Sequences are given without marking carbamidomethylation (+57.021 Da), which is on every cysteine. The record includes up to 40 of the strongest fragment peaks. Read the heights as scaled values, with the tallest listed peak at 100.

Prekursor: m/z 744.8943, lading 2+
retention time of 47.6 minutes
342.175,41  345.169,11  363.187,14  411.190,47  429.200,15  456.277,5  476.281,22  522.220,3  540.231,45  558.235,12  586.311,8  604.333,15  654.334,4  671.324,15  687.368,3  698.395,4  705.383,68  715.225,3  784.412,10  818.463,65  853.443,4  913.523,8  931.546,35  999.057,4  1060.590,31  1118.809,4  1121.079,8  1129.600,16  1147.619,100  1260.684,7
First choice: [Formyl]-AEISELITQLESK
Confidence: good, 85%
Molecular formula: C64H109N15O25
Calculated mass: 1487.7719 Da
Bonds covered: 9 of 12
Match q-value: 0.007
Residues whose order the peaks leave open: A1-E2, E11-K13
Assignments: 363.187 (y3) | 411.190 (b4-18) | 429.200 (b4) | 476.281 (y4) | 540.231 (b5-18) | 558.235 (b5) | 586.311 (y5-18) | 604.333 (y5) | 671.324 (b6) | 687.368 (y6-18) | 705.383 (y6) | 784.412 (b7) | 818.463 (y7) | 913.523 (y8-18) | 931.546 (y8) | 1060.590 (y9) | 1129.600 (y10-18) | 1147.619 (y10) | 1260.684 (y11)

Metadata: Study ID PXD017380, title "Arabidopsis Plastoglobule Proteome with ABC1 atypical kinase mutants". In terms of species, the sample is from Arabidopsis thaliana. Sample details: strain: Col-0; time: 2.5 weeks growth; medium: soil, 16 hour photoperiod. The digest was prepared with trypsin. The spectra were recorded on Q Exactive.